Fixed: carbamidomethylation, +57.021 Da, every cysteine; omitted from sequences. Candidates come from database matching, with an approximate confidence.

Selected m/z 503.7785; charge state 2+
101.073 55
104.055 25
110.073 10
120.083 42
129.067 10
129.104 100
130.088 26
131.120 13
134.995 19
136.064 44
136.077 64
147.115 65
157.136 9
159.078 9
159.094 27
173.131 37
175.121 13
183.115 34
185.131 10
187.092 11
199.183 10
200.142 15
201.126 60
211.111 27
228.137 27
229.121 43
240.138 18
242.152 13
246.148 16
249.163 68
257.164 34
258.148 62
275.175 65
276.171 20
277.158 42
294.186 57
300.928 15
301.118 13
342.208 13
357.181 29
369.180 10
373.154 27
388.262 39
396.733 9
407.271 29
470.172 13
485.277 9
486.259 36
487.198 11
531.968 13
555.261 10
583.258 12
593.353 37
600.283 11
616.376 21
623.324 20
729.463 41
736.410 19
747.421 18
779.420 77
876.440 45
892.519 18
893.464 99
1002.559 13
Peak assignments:
  129.104 y(1)-H2O
  893.464 y(7)
  779.420 y(6)
  147.115 y(1)
  294.186 y(2)
  876.440 y(7)-NH3
  120.083 F immonium
  277.158 y(2)-NH3
  593.353 y(4)
  257.164 a(3)
  407.271 y(3)
  159.094 W immonium
  211.111 b(2)-NH3
  228.137 b(2)
  373.154 internal GEW
  130.088 y(1)-NH3
  200.142 a(2)
  301.118 internal NGE
  583.258 b(5)-NH3
  600.283 b(5)
  487.198 internal NGEW
Likeliest peptide: INGEWLFK [very strong]
Modifications: none; Calculated mass: 1005.5284 Da; Precursor error: +14.0 ppm; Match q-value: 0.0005; Precursor neutral mass: 1005.542 Da; Order not fixed by the main ion series: G3-E4

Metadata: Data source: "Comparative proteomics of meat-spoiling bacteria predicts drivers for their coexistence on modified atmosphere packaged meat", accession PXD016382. Conditions of this sample: material: bacterial cells; medium: meat simulation medium; time: exponential growth phase. Cleavage enzyme: trypsin. Data were collected with HCD fragmentation on Q Exactive HF-X.